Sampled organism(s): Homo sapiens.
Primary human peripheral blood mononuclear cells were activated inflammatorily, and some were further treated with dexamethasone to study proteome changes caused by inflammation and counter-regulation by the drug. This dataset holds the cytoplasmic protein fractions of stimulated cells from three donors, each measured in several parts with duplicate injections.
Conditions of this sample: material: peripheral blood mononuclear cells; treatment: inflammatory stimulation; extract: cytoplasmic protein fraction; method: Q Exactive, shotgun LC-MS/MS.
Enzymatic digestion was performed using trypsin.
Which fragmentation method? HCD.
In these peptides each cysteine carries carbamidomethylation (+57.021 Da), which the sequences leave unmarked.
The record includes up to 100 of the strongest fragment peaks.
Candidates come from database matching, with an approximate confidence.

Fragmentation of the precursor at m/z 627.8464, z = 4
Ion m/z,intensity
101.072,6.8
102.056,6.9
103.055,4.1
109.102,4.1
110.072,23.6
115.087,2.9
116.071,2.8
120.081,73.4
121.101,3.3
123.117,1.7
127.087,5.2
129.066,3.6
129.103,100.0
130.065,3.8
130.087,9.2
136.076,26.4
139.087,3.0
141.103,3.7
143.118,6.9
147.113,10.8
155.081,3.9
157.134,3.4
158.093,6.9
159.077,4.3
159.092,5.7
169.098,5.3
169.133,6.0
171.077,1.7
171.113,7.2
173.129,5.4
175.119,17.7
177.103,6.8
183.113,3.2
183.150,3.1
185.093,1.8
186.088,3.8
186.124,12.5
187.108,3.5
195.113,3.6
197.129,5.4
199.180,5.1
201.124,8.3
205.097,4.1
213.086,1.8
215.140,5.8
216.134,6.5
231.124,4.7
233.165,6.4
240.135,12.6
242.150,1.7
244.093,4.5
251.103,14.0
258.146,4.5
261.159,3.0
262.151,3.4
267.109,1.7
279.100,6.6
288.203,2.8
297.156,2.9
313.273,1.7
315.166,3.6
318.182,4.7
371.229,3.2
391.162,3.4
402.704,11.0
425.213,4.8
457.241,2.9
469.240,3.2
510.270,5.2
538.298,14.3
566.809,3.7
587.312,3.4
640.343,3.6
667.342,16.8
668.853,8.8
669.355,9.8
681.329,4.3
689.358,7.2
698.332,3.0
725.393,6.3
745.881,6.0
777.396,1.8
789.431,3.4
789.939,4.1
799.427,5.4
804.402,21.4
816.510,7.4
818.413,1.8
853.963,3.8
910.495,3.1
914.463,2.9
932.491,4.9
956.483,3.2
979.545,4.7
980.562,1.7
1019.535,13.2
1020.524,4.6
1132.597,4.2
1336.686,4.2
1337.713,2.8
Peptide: IGKENFIEKLGFISKHELYSR (0.99)
Chemical formula: C116H182N30O32; Intensity explained: 60%; Source protein: General vesicular transport factor p115 (USO1, O60763); Residues: 572-592; Protein's organism: Homo sapiens; Measured neutral mass: 2507.356 Da; Residues whose order the peaks leave open: I1-G2, K3-F6
Assignments: 175.119 = y1 +R; 262.151 = y2 +S; 425.213 = y3 +Y; 538.298 = y4 +L; 667.342 = y5 +E; 804.402 = y6 +H; 402.704 = y6²⁺; 932.491 = y7 +K; 1019.535 = y8 +S; 510.270 = y8²⁺; 1132.597 = y9 +I; 566.809 = y9²⁺; 640.343 = y10²⁺ +F; 1336.686 = y11 +G; 668.853 = y11²⁺; 725.393 = y12²⁺ +L; 789.431 = y13²⁺ +K; 853.963 = y14²⁺ +E; 910.495 = y15²⁺ +I; 171.113 = b2 +IG; 689.358 = b6; 158.093 = y1-NH3; 141.103 = b3-H2O²⁺; 914.463 = b8-NH3; 457.241 = b8-H2O²⁺; 143.118 = a2; 173.129 = internal IS-CO; 177.103 = internal GF-CO; 183.113 = internal IS-H2O; 186.124 = internal GK; 201.124 = internal IS; 205.097 = internal GF; 216.134 = internal SK; 233.165 = internal FI-CO; 240.135 = internal KE-H2O; 244.093 = internal EN; 251.103 = internal YS; 258.146 = internal KE; 261.159 = internal FI; 267.109 = internal HE; 297.156 = internal GKE-H2O; 315.166 = internal GKE; 318.182 = internal LGF; 371.229 = internal IEK; 391.162 = internal ENF; 102.056 = E immonium; 110.072 = H immonium; 120.081 = F immonium; 136.076 = Y immonium; 669.355 = y11²⁺ isotope; 789.939 = y13²⁺ isotope